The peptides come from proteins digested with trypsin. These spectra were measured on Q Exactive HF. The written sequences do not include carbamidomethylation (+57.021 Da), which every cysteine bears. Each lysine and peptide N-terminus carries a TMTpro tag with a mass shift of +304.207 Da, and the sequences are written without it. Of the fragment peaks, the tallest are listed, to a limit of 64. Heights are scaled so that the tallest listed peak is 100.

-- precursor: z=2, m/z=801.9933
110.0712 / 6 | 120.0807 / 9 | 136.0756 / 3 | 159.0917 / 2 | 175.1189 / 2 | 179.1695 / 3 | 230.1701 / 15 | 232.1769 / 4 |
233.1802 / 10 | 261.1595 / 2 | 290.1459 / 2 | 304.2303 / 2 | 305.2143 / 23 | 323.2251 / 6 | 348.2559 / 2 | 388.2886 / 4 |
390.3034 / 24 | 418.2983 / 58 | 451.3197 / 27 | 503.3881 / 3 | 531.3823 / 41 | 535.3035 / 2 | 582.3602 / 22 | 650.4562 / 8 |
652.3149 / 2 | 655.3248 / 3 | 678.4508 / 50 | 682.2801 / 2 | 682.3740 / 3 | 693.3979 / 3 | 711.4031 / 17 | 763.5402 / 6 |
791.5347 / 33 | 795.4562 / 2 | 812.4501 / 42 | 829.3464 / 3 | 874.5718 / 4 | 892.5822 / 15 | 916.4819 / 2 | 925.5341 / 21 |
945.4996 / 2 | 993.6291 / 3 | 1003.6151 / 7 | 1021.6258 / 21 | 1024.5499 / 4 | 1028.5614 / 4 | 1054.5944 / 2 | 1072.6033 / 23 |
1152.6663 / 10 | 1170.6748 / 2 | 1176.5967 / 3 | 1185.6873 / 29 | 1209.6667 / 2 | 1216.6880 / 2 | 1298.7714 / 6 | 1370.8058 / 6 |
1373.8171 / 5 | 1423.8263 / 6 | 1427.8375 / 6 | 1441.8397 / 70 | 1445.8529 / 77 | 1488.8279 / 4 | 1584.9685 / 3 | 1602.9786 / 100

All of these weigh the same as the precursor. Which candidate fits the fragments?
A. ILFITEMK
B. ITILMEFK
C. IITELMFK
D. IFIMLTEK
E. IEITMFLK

Answer: A, ILFITEMK.

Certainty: 99%
Peak labels: y1 (451.3197), y2 (582.3602), y3 (711.4031), y4 (812.4501), y5 (925.5341), y6 (1072.6033), y7 (1185.6873), b1 (418.2983), b2 (531.3823), b3 (678.4508), b4 (791.5347), b5 (892.5822), b6 (1021.6258), b7 (1152.6663), y3-H2O (693.3979), y6-H2O (1054.5944), b5-H2O (874.5718), b6-H2O (1003.6151), a1 (390.3034), a2 (503.3881), a3 (650.4562), a4 (763.5402), a6 (993.6291), parent (1602.9786), internal LF (261.1595), Imm-F (120.0807), cleaved tag (305.2143)